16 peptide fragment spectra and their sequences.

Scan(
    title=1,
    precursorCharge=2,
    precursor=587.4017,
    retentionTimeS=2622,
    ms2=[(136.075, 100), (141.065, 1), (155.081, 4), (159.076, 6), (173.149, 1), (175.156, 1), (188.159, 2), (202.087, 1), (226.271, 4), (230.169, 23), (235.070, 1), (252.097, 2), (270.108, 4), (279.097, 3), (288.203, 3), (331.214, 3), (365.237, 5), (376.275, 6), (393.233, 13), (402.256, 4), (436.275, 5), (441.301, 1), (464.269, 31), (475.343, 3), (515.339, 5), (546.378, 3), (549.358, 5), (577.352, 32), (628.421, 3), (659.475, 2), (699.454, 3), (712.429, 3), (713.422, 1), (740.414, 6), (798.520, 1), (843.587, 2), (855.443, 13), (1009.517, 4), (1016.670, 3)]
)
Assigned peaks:
230.169 → cleaved tag
331.214 → b1
376.275 → y1
402.256 → b2
475.343 → y2
515.339 → b3
546.378 → y3
628.421 → b4
659.475 → y4
699.454 → b5
798.520 → b6
843.587 → y6
Top candidate: [TMT6plex]-TALLAVK[TMT6plex], fairly confident
Intensity explained: 18%
Observed mass: 1172.789 Da

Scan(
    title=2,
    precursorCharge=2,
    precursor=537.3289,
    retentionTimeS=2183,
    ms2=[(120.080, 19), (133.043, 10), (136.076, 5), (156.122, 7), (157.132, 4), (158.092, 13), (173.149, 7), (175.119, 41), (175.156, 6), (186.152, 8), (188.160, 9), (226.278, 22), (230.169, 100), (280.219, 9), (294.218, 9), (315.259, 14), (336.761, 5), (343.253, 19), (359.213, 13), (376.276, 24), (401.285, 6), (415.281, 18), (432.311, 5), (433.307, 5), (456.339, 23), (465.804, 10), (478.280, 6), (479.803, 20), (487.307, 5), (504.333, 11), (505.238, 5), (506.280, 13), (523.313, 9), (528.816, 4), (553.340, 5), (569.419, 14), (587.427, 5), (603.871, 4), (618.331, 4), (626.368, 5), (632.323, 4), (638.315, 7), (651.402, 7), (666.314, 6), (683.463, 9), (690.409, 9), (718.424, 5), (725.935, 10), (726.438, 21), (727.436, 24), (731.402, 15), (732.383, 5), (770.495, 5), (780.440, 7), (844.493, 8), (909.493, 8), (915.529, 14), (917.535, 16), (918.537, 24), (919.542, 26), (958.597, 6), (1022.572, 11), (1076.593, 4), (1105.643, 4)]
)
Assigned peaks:
158.092 → y1-17
175.119 → y1
230.169 → cleaved tag
315.259 → a1
343.253 → b1
456.339 → b2
505.238 → y4
528.816 → parent-17^2
569.419 → b3
683.463 → b4
731.402 → y6
770.495 → b5
Top candidate: [TMT6plex]-ILLNSER, fairly confident / [TMT6plex]-LLLNSER, doubtful / [TMT6plex]-LILNSER, doubtful
Intensity explained: 34%
Observed mass: 1072.643 Da

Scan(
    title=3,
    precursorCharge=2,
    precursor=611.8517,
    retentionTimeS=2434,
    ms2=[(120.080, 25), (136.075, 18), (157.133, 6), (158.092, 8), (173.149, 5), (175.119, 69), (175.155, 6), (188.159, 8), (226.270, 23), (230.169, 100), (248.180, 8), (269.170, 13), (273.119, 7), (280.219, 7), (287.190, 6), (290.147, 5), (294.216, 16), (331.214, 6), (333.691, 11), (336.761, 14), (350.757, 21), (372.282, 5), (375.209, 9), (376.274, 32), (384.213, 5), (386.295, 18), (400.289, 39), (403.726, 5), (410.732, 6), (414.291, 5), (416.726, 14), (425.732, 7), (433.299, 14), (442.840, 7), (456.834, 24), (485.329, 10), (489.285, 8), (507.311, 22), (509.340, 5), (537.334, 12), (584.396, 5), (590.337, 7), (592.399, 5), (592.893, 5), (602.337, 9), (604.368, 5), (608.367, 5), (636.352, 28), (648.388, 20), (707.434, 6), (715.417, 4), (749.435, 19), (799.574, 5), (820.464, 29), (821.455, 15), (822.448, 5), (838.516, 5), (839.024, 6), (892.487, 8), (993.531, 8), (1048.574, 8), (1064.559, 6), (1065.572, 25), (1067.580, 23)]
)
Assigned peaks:
120.080 → Imm-F
158.092 → y1-17
175.119 → y1
230.169 → cleaved tag
273.119 → y2-17
290.147 → y2
331.214 → b1
489.285 → b3
636.352 → b4
749.435 → b5
820.464 → b6
892.487 → y8
1048.574 → b8
Top candidate: [TMT6plex]-TGTFIAIDR, fairly confident / [TMT6plex]-TGTFIALDR, doubtful
Intensity explained: 36%
Observed mass: 1221.689 Da

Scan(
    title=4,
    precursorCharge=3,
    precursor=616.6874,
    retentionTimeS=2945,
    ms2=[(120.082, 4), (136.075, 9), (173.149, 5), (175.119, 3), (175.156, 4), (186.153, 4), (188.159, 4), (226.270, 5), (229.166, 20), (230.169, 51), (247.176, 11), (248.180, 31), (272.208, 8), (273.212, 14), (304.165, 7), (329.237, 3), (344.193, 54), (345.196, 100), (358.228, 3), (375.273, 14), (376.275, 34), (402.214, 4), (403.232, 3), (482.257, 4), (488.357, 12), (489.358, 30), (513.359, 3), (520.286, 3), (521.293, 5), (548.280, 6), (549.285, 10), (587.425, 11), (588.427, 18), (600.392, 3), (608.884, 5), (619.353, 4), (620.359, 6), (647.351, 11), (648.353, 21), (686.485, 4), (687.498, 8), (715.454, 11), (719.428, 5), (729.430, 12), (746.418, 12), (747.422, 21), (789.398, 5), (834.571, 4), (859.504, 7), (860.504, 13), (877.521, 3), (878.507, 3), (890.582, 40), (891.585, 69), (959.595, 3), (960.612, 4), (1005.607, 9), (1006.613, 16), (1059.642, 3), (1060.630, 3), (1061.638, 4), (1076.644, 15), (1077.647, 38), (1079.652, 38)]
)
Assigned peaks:
230.169 → cleaved tag
329.237 → b1
358.228 → y4^2
376.275 → y1
489.358 → y2
513.359 → b3
600.392 → b4
715.454 → y4
729.430 → b5
Top candidate: [TMT6plex]-VIASELGSM[Oxidation]PELK[TMT6plex], fairly confident
Intensity explained: 17%
Observed mass: 1847.040 Da

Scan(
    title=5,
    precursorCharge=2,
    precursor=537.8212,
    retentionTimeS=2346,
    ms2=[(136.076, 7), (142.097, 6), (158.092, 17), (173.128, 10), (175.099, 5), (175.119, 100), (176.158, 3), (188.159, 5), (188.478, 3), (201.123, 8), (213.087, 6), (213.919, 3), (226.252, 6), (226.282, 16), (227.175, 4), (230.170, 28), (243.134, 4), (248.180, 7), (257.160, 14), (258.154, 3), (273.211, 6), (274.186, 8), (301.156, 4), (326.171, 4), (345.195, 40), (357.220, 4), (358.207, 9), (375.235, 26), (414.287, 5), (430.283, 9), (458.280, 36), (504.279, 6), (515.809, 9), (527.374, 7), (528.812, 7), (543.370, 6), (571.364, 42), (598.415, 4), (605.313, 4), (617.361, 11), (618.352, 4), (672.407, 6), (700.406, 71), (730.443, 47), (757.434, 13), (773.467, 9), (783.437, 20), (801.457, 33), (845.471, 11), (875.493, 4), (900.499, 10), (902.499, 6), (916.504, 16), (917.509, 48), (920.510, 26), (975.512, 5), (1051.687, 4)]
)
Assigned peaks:
158.092 → y1-17
173.128 → int TV-28
175.119 → y1
201.123 → int TV
227.175 → int LL
230.170 → cleaved tag
243.134 → int LE
257.160 → y2-17
274.186 → y2
345.195 → b1
357.220 → y3-18
358.207 → y3-17
375.235 → y3
430.283 → a2
458.280 → b2
504.279 → y4
528.812 → parent-18^2
543.370 → a3
571.364 → b3
617.361 → y5
672.407 → a4
700.406 → b4
730.443 → y6
783.437 → b5-18
801.457 → b5
Top candidate: [TMT6plex]-DLLETVR, confident
Intensity explained: 68%
Observed mass: 1073.628 Da

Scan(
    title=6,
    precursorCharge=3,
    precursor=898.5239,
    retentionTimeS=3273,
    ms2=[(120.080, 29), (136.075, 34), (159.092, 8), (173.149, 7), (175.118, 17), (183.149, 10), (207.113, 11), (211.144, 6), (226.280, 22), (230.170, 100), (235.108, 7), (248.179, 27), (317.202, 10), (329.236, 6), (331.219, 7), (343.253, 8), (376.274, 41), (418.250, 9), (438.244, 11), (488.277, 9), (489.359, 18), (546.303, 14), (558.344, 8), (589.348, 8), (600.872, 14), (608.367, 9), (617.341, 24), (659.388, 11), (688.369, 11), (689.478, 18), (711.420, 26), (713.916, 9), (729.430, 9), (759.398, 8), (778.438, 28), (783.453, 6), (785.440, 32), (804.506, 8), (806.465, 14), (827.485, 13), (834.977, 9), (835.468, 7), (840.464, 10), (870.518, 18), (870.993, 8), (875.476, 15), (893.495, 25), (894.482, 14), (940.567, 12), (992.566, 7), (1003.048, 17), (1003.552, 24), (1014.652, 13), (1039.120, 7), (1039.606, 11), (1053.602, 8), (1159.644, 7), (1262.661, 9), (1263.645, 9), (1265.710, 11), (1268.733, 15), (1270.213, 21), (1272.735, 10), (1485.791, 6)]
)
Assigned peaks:
230.170 → cleaved tag
317.202 → b1
376.274 → y1
418.250 → b2
489.359 → y2
546.303 → b3
589.348 → a4
617.341 → b4
689.478 → y4
711.420 → b11^2
783.453 → b13^2
804.506 → y5
827.485 → b6
840.464 → b14^2
940.567 → b7
1003.048 → b17^2
1003.552 → b17^2+i
1014.652 → y7
1039.120 → y17^2
1159.644 → b20^2
1272.735 → y10
Top candidate: [TMT6plex]-STQAPLIIRPDSGNPLDTVLK[TMT6plex], confident
Intensity explained: 41%
Observed mass: 2692.550 Da

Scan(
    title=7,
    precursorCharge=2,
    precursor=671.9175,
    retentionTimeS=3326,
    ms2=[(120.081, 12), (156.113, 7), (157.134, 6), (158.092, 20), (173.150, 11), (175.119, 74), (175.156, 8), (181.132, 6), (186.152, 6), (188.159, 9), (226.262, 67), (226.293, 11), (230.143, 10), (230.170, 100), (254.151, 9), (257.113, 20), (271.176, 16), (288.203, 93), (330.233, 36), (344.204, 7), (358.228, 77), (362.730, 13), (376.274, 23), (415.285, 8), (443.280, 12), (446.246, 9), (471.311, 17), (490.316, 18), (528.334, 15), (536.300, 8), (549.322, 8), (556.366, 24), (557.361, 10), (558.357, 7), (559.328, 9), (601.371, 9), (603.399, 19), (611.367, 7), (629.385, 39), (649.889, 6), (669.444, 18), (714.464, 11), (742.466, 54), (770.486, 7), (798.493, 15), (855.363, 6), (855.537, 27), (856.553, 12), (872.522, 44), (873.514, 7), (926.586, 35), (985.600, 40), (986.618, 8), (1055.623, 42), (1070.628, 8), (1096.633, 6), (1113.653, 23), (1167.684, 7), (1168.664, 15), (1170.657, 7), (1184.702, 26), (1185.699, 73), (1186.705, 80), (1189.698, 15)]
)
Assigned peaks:
158.092 → y1-17
175.119 → y1
230.170 → cleaved tag
271.176 → y2-17
288.203 → y2
330.233 → a1
358.228 → b1
471.311 → b2
528.334 → b3
601.371 → y5
611.367 → b4-18
629.385 → b4
742.466 → b5
855.537 → b6
872.522 → y8
926.586 → b7
985.600 → y9
1055.623 → b8
Top candidate: [TMT6plex]-QIGTLLAELR, confident
Intensity explained: 51%
Observed mass: 1341.820 Da

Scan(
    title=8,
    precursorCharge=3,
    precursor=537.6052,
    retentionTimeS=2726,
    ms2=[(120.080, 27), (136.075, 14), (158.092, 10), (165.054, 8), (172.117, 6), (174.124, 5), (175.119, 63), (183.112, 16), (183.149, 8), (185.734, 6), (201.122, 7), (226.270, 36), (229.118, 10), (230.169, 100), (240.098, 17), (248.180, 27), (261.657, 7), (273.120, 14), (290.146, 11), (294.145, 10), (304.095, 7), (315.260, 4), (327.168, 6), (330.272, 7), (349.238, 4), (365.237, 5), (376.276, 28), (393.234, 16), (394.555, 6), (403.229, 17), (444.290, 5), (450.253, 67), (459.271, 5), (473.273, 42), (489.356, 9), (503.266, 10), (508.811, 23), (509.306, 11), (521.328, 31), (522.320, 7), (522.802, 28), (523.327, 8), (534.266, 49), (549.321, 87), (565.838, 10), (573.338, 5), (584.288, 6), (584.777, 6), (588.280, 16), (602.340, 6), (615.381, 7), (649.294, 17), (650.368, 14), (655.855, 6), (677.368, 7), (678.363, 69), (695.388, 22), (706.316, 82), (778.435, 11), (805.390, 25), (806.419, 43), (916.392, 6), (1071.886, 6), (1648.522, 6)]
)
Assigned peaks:
136.075 → Imm-Y
158.092 → y1-17
175.119 → y1
201.122 → int VE-28
229.118 → int VE
230.169 → cleaved tag
273.120 → y2-17
290.146 → y2
304.095 → int GDM
365.237 → a1
393.234 → b1
403.229 → y3
450.253 → b2
521.328 → a3
534.266 → y4
549.321 → b3
649.294 → y5
650.368 → a4
678.363 → b4
706.316 → y6
805.390 → y7
806.419 → b5
Top candidate: [TMT6plex]-YGVEQVGDMIDR, confident
Intensity explained: 61%
Observed mass: 1609.794 Da

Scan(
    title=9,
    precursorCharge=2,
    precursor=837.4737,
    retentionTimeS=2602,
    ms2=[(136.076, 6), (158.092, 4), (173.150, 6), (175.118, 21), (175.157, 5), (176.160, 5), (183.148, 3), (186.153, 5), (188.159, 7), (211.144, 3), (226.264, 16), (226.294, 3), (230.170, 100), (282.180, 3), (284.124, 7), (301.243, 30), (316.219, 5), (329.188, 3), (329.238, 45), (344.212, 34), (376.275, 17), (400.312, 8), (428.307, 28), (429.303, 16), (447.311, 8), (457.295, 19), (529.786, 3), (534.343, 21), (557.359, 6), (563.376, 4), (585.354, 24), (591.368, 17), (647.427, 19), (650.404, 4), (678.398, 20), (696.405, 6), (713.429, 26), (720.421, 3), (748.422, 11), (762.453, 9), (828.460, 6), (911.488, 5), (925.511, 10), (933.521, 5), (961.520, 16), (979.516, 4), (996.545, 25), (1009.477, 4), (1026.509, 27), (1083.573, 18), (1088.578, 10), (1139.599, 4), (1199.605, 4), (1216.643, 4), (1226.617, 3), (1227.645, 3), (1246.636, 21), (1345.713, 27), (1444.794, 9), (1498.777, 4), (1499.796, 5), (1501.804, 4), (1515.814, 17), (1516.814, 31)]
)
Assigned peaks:
136.076 → Imm-Y
158.092 → y1-17
175.118 → y1
230.170 → cleaved tag
282.180 → int PLA
284.124 → int PGE
301.243 → a1
329.238 → b1
400.312 → a2
428.307 → b2
563.376 → a3
591.368 → b3
650.404 → a4
678.398 → b4
696.405 → y7-17
713.429 → y7
828.460 → parent-18^2
933.521 → a7
961.520 → b7
979.516 → y10-17
996.545 → y10
1083.573 → y11
1246.636 → y12
1345.713 → y13
Top candidate: [TMT6plex]-VVYSPGEPLAGTVR, fairly confident
Intensity explained: 53%
Observed mass: 1672.933 Da

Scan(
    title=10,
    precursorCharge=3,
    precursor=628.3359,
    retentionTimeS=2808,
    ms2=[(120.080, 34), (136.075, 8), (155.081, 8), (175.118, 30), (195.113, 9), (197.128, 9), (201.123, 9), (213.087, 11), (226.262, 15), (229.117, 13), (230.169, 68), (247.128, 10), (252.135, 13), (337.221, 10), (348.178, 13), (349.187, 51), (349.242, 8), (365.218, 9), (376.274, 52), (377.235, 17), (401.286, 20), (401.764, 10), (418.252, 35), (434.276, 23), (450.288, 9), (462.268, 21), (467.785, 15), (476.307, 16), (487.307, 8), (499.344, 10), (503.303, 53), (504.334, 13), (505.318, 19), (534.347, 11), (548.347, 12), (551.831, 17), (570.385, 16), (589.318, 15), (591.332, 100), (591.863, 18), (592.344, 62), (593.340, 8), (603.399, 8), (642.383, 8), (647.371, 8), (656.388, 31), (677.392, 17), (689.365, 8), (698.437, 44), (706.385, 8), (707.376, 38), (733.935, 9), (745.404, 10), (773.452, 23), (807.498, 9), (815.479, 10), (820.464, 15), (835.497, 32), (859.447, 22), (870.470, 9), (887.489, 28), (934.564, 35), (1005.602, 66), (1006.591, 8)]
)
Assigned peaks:
120.080 → Imm-F
175.118 → y1
230.169 → cleaved tag
349.242 → a1
377.235 → b1
401.286 → y3
476.307 → b2
591.332 → b3
745.404 → b5
773.452 → y7
859.447 → b6
870.470 → y8-17
887.489 → y8
Top candidate: [TMT6plex]-FVDPGNHNSGIDLLR, confident
Intensity explained: 28%
Observed mass: 1881.986 Da

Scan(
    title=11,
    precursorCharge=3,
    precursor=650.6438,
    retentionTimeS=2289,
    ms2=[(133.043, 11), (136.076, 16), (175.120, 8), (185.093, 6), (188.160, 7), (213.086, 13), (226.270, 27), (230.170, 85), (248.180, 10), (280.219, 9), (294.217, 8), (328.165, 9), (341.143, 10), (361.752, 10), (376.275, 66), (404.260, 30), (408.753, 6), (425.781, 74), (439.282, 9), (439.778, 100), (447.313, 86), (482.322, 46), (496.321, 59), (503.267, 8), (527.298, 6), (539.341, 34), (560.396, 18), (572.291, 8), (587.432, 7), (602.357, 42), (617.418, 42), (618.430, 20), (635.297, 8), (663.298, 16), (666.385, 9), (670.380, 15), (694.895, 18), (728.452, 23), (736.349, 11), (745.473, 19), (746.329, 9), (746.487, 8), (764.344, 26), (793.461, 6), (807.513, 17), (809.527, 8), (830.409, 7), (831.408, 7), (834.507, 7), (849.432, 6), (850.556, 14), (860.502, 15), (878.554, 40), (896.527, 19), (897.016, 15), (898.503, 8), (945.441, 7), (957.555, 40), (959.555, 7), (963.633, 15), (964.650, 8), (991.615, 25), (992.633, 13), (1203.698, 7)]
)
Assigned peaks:
133.043 → Imm-C(cam)
136.076 → Imm-Y
230.170 → cleaved tag
376.275 → y1
503.267 → b3
539.341 → y2
663.298 → b4
670.380 → y3
736.349 → a5
746.329 → b5-18
764.344 → b5
830.409 → y4
831.408 → y4+i
945.441 → y5
Top candidate: [TMT6plex]-DGTC[Carbamidomethyl]TLQDC[Carbamidomethyl]MYK[TMT6plex], confident
Intensity explained: 24%
Observed mass: 1948.910 Da

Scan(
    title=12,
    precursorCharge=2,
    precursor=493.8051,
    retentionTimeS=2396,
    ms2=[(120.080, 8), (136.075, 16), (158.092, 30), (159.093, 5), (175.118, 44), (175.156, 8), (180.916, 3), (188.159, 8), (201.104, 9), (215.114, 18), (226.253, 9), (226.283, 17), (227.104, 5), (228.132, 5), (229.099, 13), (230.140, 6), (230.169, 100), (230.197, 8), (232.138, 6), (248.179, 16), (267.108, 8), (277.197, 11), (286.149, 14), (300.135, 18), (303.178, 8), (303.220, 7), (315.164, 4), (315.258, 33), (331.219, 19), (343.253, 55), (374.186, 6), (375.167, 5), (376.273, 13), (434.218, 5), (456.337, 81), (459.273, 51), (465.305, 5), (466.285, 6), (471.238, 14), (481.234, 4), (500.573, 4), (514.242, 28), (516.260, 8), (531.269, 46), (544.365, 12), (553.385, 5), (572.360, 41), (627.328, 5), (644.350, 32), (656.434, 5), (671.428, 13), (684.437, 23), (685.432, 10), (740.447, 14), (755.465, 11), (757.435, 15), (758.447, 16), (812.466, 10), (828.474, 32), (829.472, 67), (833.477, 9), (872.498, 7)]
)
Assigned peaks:
158.092 → y1-17
175.118 → y1
215.114 → y2-17
230.169 → cleaved tag
232.138 → y2
286.149 → y3-17
300.135 → int PMA
303.178 → y3
315.258 → a1
343.253 → b1
434.218 → y4
456.337 → b2
514.242 → y5-17
531.269 → y5
553.385 → b3
627.328 → y6-17
644.350 → y6
656.434 → a4
684.437 → b4
755.465 → b5
Top candidate: [TMT6plex]-ILPMAGR, confident
Intensity explained: 51%
Observed mass: 985.596 Da

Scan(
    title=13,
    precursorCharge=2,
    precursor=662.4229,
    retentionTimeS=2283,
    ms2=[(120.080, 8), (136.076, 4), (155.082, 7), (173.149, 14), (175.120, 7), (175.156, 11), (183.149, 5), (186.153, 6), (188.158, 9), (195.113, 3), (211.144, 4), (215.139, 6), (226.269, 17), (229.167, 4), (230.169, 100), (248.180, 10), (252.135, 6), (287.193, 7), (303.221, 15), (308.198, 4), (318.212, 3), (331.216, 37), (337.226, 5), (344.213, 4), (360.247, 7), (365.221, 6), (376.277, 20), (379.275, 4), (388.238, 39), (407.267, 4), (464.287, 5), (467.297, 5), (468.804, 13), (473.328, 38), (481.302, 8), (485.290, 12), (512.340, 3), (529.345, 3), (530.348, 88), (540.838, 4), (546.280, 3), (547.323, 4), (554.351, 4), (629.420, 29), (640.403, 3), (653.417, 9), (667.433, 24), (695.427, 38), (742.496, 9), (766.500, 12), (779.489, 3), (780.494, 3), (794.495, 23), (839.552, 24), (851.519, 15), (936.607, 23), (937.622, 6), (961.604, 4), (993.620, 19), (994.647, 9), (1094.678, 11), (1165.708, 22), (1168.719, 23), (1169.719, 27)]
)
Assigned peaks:
155.082 → int GP
183.149 → int PL-28
195.113 → int PP
211.144 → int PL
230.169 → cleaved tag
252.135 → int GPP
303.221 → a1
308.198 → int PPL
331.216 → b1
360.247 → a2
376.277 → y1
388.238 → b2
407.267 → int PPLV
464.287 → int PPLVG
468.804 → y7^2
473.328 → y2
485.290 → b3
512.340 → y3-18
530.348 → y3
629.420 → y4
653.417 → parent-18^2
667.433 → a5
695.427 → b5
742.496 → y5
766.500 → a6
794.495 → b6
839.552 → y6
851.519 → b7
936.607 → y7
993.620 → y8
Top candidate: [TMT6plex]-TGPPLVGPK[TMT6plex], confident
Intensity explained: 71%
Observed mass: 1322.831 Da

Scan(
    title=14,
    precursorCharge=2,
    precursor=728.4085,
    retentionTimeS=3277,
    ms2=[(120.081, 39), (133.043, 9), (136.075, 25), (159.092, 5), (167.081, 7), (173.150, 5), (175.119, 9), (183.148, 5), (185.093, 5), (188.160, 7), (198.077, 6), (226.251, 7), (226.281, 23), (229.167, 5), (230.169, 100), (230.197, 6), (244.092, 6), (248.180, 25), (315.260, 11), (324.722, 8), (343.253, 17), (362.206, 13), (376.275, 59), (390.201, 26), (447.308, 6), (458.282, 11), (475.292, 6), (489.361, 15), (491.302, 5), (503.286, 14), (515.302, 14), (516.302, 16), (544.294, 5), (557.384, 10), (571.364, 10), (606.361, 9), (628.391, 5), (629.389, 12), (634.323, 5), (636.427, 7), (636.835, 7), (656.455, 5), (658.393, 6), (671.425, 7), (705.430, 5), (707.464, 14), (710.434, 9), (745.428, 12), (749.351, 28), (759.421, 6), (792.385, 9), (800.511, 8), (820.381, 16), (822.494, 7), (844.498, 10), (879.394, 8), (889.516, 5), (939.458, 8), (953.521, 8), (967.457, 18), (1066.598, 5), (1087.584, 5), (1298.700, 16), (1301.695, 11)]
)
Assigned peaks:
120.081 → Imm-F
133.043 → Imm-C(cam)
230.169 → cleaved tag
362.206 → a1
376.275 → y1
390.201 → b1
475.292 → a2
489.361 → y2
503.286 → b2
634.323 → b3
636.427 → y3
707.464 → y4
749.351 → b4
820.381 → b5
822.494 → y5
939.458 → a6
967.457 → b6
Top candidate: [TMT6plex]-C[Carbamidomethyl]IMDAFIK[TMT6plex], confident
Intensity explained: 47%
Observed mass: 1454.802 Da

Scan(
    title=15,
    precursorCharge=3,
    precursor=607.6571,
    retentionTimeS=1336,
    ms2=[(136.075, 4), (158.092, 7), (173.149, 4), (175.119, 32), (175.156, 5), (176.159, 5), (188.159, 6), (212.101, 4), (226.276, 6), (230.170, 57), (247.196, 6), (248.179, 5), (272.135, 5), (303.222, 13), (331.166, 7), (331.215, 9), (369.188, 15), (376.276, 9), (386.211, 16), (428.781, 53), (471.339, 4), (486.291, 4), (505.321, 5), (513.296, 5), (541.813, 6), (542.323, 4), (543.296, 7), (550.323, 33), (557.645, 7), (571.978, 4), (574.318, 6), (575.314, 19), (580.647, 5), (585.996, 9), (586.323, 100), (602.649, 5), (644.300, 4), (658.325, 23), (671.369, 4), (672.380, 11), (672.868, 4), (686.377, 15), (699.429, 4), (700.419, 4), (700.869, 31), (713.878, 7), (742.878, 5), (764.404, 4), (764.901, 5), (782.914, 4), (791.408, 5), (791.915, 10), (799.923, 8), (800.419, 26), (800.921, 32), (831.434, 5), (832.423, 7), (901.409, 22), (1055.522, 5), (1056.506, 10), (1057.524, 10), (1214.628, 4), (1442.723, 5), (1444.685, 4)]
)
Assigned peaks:
158.092 → y1-17
175.119 → y1
230.170 → cleaved tag
272.135 → y2-17
303.222 → a1
331.215 → b1
369.188 → y3-17
386.211 → y3
428.781 → y5^2
486.291 → y6^2
541.813 → y7-17^2
543.296 → b3-64
550.323 → y7^2
586.323 → parent-64^3
658.325 → b4-64
901.409 → b6-64
Top candidate: [TMT6plex]-TM[Oxidation]EDQDLK[TMT6plex]PNR, confident
Intensity explained: 52%
Observed mass: 1819.949 Da

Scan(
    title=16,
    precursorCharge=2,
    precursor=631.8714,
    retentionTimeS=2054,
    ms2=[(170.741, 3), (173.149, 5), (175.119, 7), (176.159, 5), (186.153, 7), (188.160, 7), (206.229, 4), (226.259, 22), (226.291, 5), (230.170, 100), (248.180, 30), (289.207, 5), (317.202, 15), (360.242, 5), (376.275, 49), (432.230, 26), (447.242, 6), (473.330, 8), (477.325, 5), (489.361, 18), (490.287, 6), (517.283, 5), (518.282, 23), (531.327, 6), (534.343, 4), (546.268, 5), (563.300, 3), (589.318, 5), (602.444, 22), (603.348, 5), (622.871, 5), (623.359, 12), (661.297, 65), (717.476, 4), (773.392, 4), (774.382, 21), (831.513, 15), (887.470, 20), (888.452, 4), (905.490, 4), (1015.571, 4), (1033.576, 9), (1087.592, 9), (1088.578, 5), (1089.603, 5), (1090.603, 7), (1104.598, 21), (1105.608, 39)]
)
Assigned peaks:
230.170 → cleaved tag
289.207 → a1
317.202 → b1
376.275 → y1
432.230 → b2
489.361 → y2
518.282 → a3
546.268 → b3
602.444 → y3
622.871 → parent-18^2
623.359 → parent-17^2
661.297 → b4
717.476 → y4
774.382 → b5
831.513 → y5
887.470 → b6
Top candidate: [TMT6plex]-SDNDLLK[TMT6plex], confident
Intensity explained: 61%
Observed mass: 1261.728 Da

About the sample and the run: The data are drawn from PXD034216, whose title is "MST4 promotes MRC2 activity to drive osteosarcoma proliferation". The sample was sourced from Homo sapiens. Sample details: strain: SaOS-2; material: osteosarcoma cells; tmt mix: MST4 overexpression and empty vector control, three replicates each. Proteins were subjected to digestion with trypsin. MS2 spectra: HCD, acquired on Orbitrap Fusion.